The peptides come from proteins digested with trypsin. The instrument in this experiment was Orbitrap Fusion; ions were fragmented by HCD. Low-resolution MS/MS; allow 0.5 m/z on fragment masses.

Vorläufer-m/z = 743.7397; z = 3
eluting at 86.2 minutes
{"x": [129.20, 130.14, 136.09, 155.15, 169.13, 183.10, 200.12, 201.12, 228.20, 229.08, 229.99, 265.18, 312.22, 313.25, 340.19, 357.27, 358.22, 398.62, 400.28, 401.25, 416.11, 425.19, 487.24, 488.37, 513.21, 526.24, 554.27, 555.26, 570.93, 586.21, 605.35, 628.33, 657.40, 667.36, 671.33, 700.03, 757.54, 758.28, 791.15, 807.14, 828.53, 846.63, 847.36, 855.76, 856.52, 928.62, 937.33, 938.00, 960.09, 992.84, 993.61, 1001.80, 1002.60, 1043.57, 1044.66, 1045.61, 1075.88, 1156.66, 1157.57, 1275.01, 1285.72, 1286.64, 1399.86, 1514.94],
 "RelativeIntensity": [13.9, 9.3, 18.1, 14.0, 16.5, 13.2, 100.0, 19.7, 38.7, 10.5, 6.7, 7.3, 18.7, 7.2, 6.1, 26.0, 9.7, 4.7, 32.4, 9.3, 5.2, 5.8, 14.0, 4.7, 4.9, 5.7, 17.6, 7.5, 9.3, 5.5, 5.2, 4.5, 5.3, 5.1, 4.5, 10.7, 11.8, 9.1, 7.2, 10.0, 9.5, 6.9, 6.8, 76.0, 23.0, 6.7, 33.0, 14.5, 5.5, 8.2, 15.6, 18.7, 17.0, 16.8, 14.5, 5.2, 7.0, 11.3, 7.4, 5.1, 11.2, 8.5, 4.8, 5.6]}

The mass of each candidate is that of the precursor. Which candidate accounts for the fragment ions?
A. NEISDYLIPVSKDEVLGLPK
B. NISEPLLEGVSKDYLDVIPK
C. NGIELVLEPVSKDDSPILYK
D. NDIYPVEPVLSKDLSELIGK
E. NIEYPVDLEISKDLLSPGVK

Answer: E
The matched b and y ions number 5 for A, 9 for B, 3 for C, 4 for D and 16 for E.

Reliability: 0.99
Marked peaks: {"Imm-Y": 136.09, "a2+": 200.12, "b2+ or y2-H2O+": 228.20, "b3-NH3+": 340.19, "y7++ or b3+": 357.27, "y4+": 400.28, "y4+ 13C": 401.25, "y5+": 487.24, "y5+ 13C": 488.37, "y10-H2O++": 513.21, "y16+++": 570.93, "b11-H2O++": 628.33, "y13++": 700.03, "y14++": 757.54, "y15++": 807.14, "y8+": 828.53, "y16-H2O++": 846.63, "y16++": 855.76, "y17++": 937.33, "b18++ or y18-H2O++": 992.84, "y18++": 1001.80, "y10+": 1043.57, "y11+": 1156.66, "y11+ 13C": 1157.57, "y12+": 1285.72, "y12+ 13C": 1286.64}